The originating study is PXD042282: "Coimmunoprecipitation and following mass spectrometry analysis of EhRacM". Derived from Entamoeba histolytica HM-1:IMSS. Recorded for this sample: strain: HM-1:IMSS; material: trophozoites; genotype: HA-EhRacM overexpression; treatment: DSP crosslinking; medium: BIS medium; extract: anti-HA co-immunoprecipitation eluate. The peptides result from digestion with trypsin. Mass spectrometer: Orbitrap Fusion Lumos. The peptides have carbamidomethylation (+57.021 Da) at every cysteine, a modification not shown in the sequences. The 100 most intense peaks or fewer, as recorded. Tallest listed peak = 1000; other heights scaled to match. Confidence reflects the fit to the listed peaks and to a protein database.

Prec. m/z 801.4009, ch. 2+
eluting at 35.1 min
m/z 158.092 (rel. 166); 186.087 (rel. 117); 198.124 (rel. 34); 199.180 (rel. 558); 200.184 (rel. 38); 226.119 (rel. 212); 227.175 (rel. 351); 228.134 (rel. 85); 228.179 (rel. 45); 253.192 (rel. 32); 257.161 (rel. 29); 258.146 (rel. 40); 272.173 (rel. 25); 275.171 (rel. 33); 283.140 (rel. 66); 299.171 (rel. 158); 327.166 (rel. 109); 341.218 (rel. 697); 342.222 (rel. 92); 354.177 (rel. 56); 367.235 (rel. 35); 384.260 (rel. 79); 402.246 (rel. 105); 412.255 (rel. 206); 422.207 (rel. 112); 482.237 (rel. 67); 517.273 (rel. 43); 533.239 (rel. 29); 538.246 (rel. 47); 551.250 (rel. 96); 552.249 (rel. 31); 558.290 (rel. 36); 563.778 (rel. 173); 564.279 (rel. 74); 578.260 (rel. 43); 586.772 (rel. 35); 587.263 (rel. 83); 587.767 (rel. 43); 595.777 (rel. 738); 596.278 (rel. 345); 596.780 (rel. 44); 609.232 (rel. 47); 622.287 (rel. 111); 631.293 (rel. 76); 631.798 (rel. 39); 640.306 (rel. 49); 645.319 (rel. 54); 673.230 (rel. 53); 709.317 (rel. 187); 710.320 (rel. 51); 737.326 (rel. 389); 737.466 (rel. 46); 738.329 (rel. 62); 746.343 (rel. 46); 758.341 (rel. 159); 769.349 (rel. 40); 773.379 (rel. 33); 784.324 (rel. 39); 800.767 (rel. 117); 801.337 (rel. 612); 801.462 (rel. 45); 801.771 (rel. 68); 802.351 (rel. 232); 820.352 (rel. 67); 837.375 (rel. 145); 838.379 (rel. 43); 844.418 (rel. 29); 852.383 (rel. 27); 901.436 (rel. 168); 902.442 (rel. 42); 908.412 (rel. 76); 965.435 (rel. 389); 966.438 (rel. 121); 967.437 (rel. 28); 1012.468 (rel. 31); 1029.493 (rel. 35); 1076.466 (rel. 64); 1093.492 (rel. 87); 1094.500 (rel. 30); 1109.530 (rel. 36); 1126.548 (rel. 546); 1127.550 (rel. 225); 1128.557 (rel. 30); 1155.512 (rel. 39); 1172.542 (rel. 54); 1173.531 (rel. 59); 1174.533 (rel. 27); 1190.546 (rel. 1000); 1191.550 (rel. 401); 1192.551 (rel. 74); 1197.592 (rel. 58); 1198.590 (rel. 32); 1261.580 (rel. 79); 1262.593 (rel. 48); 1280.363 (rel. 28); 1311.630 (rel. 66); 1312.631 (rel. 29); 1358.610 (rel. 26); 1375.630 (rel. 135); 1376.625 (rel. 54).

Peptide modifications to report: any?
Yes. Modification(s): oxidation on M13.

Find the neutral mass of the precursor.
Take the m/z, subtract 1.00728, multiply what remains by 2, and you get 1600.787 Da.

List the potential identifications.
LINAPQGAQSAEM[+15.9949]QK [very strong]

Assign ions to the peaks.
NA-CO internal = 158.092, NA internal = 186.087, PQ-CO internal = 198.124, a2 = 199.180, a2 iso1 = 200.184, PQ internal = 226.119, b2 = 227.175, IN internal = 228.134, b2 iso1 = 228.179, y2-H2O = 257.161, y2-NH3 = 258.146, y2 = 275.171, NAP internal = 283.140, INA internal = 299.171, b3 = 341.218, b3 iso1 = 342.222, APQG internal = 354.177, a4 = 384.260, b4 = 412.255, y3 = 422.207, PQGAQ internal = 482.237, y4-H2O = 533.239, y10-H2O^2 = 538.246, y4 = 551.250, y4 iso1 = 552.249, y5-CH4SO = 558.290, y11-CH4SO^2 = 563.778, y11-CH4SO^2 iso1 = 564.279, y11-H2O^2 = 586.772, y11-NH3^2 = 587.263, y11-NH3^2 iso1 = 587.767, y11^2 = 595.777, y11^2 iso1 = 596.278, y11^2 iso2 = 596.780, y5 = 622.287, y12^2 = 631.293, y12^2 iso1 = 631.798, y6-CH4SO = 645.319, y6 = 709.317, y6 iso1 = 710.320, y7-CH4SO = 773.379, y7-NH3 = 820.352, y7 = 837.375, y7 iso1 = 838.379, y8-CH4SO = 844.418, y9-CH4SO = 901.436, y9-CH4SO iso1 = 902.442, y8 = 908.412, y9 = 965.435, y9 iso1 = 966.438, y9 iso2 = 967.437, y10-CH4SO = 1029.493, y10-NH3 = 1076.466, y10 = 1093.492, y10 iso1 = 1094.500, y11-CH4SO = 1126.548, y11-CH4SO iso1 = 1127.550, y11-CH4SO iso2 = 1128.557, y11-H2O = 1172.542, y11-NH3 = 1173.531, y11-NH3 iso1 = 1174.533, y11 = 1190.546, y11 iso1 = 1191.550, y11 iso2 = 1192.551, y12-CH4SO = 1197.592, y12-CH4SO iso1 = 1198.590, y12 = 1261.580, y12 iso1 = 1262.593, y13-CH4SO = 1311.630, y13-CH4SO iso1 = 1312.631, y13-NH3 = 1358.610, y13 = 1375.630, y13 iso1 = 1376.625

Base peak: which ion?
Ion: y11. m/z: 1190.546. Corresponds to the last 11 residues (PQGAQSAEMQK), charge 1+.

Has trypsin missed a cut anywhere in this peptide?
There are none.

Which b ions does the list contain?
b2, b3 and b4.

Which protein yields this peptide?
Calcium-regulated actin-bundling protein C-terminal domain-containing protein (EHI_010570, C4LYU4), residues 116 to 130.